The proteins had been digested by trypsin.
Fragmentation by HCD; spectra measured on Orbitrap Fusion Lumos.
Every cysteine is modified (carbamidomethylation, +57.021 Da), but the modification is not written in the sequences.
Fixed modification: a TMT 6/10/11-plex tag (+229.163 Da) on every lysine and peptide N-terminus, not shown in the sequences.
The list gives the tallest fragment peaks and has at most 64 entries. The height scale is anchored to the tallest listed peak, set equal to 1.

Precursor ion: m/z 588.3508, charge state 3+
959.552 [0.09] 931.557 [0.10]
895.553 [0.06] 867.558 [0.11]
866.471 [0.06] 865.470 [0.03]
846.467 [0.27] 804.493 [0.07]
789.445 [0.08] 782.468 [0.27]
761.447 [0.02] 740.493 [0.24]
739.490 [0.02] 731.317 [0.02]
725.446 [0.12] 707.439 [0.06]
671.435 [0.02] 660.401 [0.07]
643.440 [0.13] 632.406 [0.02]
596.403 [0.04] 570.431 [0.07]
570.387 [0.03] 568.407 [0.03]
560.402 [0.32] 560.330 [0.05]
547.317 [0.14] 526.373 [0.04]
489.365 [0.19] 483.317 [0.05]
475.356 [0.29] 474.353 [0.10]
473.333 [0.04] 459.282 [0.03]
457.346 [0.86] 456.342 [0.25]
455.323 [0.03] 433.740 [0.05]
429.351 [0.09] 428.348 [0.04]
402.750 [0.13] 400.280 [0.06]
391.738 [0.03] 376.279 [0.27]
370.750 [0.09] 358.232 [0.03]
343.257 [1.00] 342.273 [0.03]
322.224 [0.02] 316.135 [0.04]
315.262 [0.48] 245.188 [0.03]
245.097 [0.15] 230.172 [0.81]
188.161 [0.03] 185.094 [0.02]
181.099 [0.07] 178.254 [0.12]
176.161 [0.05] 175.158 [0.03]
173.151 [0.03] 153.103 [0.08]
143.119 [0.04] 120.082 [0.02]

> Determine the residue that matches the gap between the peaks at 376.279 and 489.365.
The gap comes to 113.086. The residue that fits is leucine or isoleucine (L/I), residue mass 113.084.

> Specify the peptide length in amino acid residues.
12 residues in total.

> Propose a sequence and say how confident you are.
LGM(ox)LEGIPM(ox)ALK, probability 99%

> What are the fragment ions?
mz,ion
343.257,b1
230.172,cleaved tag
315.262,a1
560.402,y3
846.467,b6
376.279,y1
782.468,b6-CH4SO
740.493,y5-CH4SO
489.365,y2
547.317,b3
643.440,y4-CH4SO
402.750,y5++
725.446,b5-CH4SO
931.557,a7
370.750,y5-CH4SO++
959.552,b7
789.445,b5
804.493,y5
660.401,b4
400.280,b2
707.439,y4
895.553,b7-CH4SO
483.317,b3-CH4SO
316.135,internal PM(ox)A
596.403,b4-CH4SO
245.188,y2++
632.406,a4
761.447,a5